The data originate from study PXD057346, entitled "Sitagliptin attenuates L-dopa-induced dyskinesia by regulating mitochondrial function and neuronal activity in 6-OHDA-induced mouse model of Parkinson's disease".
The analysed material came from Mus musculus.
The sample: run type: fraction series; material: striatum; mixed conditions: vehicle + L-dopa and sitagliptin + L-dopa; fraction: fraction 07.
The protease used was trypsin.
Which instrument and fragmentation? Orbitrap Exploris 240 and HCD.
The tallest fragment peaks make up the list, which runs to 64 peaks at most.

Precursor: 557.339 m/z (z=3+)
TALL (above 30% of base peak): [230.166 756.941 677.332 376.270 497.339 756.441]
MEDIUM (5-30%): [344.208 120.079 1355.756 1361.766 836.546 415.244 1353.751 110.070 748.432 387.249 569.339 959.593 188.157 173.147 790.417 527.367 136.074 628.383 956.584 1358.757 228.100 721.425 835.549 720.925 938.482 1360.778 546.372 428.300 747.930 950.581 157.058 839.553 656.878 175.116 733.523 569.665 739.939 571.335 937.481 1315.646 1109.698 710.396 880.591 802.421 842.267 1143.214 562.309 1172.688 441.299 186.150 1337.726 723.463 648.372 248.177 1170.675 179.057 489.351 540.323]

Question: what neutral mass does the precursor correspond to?
M = (m/z − 1.00728) × 3 = 1668.995 Da.

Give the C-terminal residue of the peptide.
K = lysine.

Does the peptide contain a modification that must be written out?
Yes, record a TMT 6/10/11-plex tag on the N-terminus, a TMT 6/10/11-plex tag on K7 and a TMT 6/10/11-plex tag on K8.

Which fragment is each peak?
376.270 is y1, 733.523 is y2, 880.591 is y3, 497.339 is y4++, 628.383 is y6++, 344.208 is b1, 415.244 is b2, 562.309 is b3, 677.332 is b4, 790.417 is b5, 937.481 is b6, 387.249 is a2, 120.079 is imm(F), 230.166 is tag ion

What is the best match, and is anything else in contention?
(tmt)-NAFDLFK(tmt)K(tmt)
Certainty: very strong
Other possibilities: none found

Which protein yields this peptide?
M-phase phosphoprotein 8 (Mphosph8, Q3TYA6), residues 445 to 452.